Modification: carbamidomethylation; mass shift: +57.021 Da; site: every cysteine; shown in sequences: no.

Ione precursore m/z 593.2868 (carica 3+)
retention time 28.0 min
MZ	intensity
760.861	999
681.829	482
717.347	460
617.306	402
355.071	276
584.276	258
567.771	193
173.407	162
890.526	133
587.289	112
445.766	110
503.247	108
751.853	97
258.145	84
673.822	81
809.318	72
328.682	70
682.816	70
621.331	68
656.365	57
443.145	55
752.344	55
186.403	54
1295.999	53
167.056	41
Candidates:
  SGLSAQ(deam)VEFSDGRPGGGR [90%]
Modified residues: deamidation on Q6 | Precursor mass error: -0.3 ppm | Share of listed intensity explained: 69% | Bond coverage: 7 of 17
Explained peaks: b3 = 258.15; y7++ = 328.68; y10++ = 503.25; y11++ = 567.77; p-H2O+++ = 587.29; y12++ = 617.31; y7 = 656.37; y13++ = 681.83; y14++ = 717.35; y15-H2O++ = 751.85; y15-NH3++ = 752.34; y15++ = 760.86

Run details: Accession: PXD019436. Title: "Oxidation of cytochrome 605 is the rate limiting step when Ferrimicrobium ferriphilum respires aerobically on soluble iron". Species: Ferrimicrobium acidiphilum DSM 19497. Conditions of this sample: strain: DSM 19497; material: cells. The enzyme used for digestion was trypsin. Acquisition: HCD on Orbitrap Fusion.